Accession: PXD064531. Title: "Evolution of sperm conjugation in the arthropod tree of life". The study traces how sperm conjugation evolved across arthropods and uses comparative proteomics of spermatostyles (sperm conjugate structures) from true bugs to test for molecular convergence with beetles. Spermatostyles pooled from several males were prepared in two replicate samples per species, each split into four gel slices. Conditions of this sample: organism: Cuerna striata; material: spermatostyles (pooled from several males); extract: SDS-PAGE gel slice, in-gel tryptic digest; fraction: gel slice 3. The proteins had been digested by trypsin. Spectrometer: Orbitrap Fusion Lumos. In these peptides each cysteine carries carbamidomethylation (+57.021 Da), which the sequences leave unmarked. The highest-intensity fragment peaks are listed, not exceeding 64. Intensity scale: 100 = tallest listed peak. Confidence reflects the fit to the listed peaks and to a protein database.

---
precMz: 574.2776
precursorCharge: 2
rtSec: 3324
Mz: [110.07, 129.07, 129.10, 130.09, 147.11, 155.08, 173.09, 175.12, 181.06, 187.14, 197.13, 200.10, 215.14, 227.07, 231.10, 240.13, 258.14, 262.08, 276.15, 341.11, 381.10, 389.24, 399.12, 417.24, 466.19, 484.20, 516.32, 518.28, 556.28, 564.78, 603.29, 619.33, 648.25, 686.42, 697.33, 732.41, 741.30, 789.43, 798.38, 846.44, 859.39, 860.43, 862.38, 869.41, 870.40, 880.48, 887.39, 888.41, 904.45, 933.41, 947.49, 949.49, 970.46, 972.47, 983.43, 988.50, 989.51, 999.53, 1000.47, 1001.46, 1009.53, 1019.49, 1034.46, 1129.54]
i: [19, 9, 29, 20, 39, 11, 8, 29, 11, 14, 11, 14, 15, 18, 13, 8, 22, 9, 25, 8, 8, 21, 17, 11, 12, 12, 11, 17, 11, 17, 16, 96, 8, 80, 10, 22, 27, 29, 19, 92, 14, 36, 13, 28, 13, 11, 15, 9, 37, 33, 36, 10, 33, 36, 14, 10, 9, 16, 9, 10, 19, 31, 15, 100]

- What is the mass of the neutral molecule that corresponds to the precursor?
  The expression (m/z − 1.00728) × 2 evaluates to 1146.541 Da.

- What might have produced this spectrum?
  QDN(deam)GITEIEK
P(correct): 0.99
Also possible: -

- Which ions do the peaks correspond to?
  y1-H2O = 129.10; y1-NH3 = 130.09; y1 = 147.11; b2-NH3 = 227.07; y2-H2O = 258.14; y2 = 276.15; b3-H2O = 341.11; y3 = 389.24; b4-NH3 = 399.12; y4 = 518.28; y5 = 619.33; y6 = 732.41; b7-H2O = 741.30; y7 = 789.43; y8 = 904.45; b9-H2O = 983.43; b9 = 1001.46; y9 = 1019.49

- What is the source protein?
  Glutamine synthetase (g.12758, A0A1B6FKB6, Cuerna arida), residues 294 to 303.